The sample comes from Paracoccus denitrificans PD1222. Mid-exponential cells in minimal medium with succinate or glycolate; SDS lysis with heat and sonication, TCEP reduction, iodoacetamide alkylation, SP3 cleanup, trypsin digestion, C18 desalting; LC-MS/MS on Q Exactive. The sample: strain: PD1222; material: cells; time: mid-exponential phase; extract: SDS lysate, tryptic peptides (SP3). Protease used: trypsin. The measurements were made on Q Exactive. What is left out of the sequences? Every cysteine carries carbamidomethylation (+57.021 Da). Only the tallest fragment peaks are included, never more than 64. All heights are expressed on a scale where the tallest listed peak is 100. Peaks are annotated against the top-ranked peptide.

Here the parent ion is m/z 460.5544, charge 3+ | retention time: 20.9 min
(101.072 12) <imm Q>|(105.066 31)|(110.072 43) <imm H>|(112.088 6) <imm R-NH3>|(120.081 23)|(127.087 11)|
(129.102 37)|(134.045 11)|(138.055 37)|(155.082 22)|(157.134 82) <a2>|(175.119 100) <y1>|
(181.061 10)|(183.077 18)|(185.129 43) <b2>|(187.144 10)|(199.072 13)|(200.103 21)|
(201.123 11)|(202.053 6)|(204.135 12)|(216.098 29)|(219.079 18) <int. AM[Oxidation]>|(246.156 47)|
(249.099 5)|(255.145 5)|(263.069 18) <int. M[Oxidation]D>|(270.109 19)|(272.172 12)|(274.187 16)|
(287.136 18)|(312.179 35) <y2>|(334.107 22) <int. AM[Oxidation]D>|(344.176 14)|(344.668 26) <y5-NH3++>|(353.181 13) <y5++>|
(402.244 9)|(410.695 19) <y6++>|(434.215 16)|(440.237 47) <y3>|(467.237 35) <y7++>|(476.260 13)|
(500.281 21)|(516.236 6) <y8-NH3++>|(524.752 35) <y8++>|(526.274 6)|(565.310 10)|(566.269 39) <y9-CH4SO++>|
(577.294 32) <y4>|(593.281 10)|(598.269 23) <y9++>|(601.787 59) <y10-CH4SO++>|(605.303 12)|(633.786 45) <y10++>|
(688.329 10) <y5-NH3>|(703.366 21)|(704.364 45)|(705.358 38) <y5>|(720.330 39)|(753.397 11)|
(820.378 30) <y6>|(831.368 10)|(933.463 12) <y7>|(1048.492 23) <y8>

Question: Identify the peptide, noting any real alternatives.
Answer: IAM[Oxidation]DLDQHQHR
How sure: very strong
Lower-ranked matches: none in contention

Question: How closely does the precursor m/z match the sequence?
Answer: Theoretical m/z = 460.5543, thus error = +0.1 ppm.

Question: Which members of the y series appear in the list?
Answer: y1, y2, y3, y4, y5, y6, y7, y8, y9 and y10.

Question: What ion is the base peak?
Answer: m/z 175.119 is assigned as y1, that is, the last residue (R), charge 1+.

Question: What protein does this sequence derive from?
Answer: Toxic anion resistance family protein (Pden_2951, A1B691), residues 151 to 161.